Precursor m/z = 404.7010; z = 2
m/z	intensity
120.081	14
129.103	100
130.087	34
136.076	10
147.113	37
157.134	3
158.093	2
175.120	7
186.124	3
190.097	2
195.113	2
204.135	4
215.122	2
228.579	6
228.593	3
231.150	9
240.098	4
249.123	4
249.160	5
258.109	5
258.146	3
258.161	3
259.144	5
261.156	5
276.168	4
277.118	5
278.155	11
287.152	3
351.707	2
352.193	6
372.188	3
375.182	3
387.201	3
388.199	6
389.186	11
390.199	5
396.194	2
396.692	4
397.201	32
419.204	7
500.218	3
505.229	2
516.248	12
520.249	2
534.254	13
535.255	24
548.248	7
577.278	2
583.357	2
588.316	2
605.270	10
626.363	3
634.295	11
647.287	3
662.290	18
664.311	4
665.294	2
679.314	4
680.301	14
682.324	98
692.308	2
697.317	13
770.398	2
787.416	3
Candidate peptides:
1) FRDEGGK [confident, 98%]
PTMs: none; Chemical formula: C34H53N11O12; Calculated monoisotopic mass: 807.3875 Da; Bond coverage: 5 of 6; Taxon: Homo sapiens; Observed mass: 807.387 Da; Cleavage: one end was not made by the enzyme
Interpreted peaks:
- 147.113: y1
- 204.135: y2
- 261.156: y3
- 390.199: y4
- 505.229: y5
- 419.204: b3
- 548.248: b4
- 605.270: b5
- 662.290: b6
- 129.103: y1-H2O
- 130.087: y1-NH3
- 186.124: y2-H2O
- 372.188: y4-H2O
- 287.152: b2-NH3
- 577.278: a5
- 634.295: a6
- 120.081: imm. F

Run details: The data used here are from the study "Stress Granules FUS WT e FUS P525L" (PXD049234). The biological source of the sample is Homo sapiens. Sample conditions: material: stress granule immunoprecipitate; genotype: FUS P525L; treatment: anti-GFP pull-down (GFP-G3BP1); stress: sodium arsenite 0.5 mM. Proteins were cut into peptides with trypsin. The measurements used Orbitrap Exploris 480 as the mass spectrometer and HCD for fragmentation.